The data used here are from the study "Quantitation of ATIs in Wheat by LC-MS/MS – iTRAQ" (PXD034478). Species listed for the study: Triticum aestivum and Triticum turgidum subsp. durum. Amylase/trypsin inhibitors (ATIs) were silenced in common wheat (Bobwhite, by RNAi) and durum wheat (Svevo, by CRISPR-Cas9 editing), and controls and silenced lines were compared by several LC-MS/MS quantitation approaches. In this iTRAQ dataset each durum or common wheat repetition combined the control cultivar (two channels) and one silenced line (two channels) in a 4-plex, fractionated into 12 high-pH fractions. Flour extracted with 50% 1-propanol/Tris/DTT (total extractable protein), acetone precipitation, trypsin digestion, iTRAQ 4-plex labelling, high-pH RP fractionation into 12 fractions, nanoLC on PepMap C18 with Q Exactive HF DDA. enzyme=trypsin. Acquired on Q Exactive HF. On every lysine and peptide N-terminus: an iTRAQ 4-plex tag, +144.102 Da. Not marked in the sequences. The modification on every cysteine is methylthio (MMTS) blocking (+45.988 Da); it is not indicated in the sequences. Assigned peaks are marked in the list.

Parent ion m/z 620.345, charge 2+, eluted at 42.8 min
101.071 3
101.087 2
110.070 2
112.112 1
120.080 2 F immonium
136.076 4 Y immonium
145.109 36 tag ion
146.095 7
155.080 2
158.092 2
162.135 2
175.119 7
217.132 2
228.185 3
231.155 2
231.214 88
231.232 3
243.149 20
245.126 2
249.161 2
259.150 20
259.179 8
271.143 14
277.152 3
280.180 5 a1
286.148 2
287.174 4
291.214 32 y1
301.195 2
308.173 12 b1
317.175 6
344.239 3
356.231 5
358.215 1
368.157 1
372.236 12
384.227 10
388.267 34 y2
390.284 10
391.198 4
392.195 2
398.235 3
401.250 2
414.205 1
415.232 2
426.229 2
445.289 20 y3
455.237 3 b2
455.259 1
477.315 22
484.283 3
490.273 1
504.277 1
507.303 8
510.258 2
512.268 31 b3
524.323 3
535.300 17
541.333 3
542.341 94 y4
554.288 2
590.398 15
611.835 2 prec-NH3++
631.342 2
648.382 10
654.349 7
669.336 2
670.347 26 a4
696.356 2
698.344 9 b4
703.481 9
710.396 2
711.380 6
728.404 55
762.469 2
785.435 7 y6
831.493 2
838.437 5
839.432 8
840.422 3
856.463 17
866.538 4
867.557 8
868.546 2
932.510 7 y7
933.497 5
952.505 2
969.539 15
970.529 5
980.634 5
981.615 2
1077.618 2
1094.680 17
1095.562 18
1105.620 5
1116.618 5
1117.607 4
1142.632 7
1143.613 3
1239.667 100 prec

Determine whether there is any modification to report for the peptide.
No modification to report.

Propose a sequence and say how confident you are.
YFGWPGPK (99%)
Further peaks fit a co-eluting peptide: NLYIISVK [z=2] - b2 at 372.236 | y2 at 390.284 | y3 at 477.315 | b3 at 535.300 | y4 at 590.398 | b4 at 648.382 | y5 at 703.481